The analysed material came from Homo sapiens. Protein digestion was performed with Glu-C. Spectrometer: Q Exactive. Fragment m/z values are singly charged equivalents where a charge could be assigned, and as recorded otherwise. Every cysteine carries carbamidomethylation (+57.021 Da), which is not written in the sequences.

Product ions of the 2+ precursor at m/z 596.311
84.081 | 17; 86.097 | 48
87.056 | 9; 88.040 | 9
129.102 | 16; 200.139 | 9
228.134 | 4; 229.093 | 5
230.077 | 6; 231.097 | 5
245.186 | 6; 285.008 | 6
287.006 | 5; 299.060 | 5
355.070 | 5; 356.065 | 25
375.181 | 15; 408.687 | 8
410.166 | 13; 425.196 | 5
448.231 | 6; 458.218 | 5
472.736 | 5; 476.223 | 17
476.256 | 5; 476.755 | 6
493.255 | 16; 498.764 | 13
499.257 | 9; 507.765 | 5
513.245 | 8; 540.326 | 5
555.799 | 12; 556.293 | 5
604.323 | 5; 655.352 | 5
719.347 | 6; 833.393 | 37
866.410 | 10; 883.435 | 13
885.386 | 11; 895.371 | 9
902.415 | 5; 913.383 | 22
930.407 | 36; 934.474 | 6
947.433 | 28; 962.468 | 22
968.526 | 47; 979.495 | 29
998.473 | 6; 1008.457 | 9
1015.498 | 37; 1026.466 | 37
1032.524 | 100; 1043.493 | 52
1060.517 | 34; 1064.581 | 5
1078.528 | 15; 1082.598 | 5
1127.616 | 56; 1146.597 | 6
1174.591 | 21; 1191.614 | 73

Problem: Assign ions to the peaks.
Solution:
mz,ion
84.081,imm(K-NH3)
86.097,imm(L/I)
87.056,imm(N)
88.040,imm(D)
245.186,y2
375.181,b3
408.687,b7-NH3++
448.231,a4
458.218,b4-H2O
476.223,b4
540.326,b5-CH4SO
604.323,b5
655.352,b6-CH4SO
719.347,b6
833.393,b7
883.435,b8-CH4SO
930.407,b8-NH3
947.433,b8
1032.524,a9
1043.493,b9-NH3
1060.517,b9
1191.614,parent

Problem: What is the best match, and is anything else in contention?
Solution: RAM[+15.9949]TKDNNLL
Probability: 99%
Close rivals: nothing close